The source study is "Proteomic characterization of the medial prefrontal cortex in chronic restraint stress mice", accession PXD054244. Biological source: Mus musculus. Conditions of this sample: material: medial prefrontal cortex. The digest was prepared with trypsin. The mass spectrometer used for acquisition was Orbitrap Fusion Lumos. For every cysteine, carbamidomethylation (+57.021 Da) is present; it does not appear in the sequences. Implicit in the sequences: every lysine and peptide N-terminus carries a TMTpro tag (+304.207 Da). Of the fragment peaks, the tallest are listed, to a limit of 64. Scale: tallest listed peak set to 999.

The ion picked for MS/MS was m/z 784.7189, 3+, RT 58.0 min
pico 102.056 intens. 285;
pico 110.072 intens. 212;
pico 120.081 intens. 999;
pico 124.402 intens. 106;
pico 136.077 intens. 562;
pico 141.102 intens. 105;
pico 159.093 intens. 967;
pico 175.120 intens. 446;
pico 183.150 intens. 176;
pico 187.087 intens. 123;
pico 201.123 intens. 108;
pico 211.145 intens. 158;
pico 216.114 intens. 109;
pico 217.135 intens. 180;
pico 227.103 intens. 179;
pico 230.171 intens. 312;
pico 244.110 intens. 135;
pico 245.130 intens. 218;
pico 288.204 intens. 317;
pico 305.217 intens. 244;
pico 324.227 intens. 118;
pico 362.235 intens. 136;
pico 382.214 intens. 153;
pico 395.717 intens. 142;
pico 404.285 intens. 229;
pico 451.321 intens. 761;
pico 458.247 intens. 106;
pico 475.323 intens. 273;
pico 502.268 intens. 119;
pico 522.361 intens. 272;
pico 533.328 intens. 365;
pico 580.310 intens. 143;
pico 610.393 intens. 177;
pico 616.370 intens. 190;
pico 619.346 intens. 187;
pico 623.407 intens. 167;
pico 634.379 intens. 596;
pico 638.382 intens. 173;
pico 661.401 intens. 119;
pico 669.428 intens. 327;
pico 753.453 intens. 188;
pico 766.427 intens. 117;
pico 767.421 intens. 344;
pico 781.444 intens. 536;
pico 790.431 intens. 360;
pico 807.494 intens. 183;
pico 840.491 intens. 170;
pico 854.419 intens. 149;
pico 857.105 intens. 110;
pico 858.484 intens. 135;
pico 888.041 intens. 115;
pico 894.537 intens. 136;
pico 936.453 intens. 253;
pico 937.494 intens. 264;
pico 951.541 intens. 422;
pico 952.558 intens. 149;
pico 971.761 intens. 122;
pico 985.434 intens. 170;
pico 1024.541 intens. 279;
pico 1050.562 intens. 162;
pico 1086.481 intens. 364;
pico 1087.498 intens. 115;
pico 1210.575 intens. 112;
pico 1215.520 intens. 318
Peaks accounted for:
* 175.120 = y1 +R
* 288.204 = y2 +L
* 580.310 = y4 +YE
* 985.434 = y7 +CNM
* 1086.481 = y8 +T
* 1215.520 = y9 +E
* 404.285 = b1 +V
* 533.328 = b2 +E
* 634.379 = b3 +T
* 781.444 = b4 +F
* 894.537 = b5 +L
* 951.541 = b6 +G
* 616.370 = b3-H2O
* 753.453 = a4
* 216.114 = int GW-CO
* 244.110 = int GW
* 102.056 = immonium E
* 120.081 = immonium F
* 136.077 = immonium Y
* 159.093 = immonium W
* 305.217 = whole tag
Peptide: VETFLGWETCNMYELR
Estimated confidence: 99%
Formula: C99[13C]7H159N23[15N]2O31S2; Mass error: +4.2 ppm; Intensity explained: 48%; Bond coverage: 12 of 15; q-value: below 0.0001; Species: Mus musculus; Order taken from the database: C10-M12, Y13-E14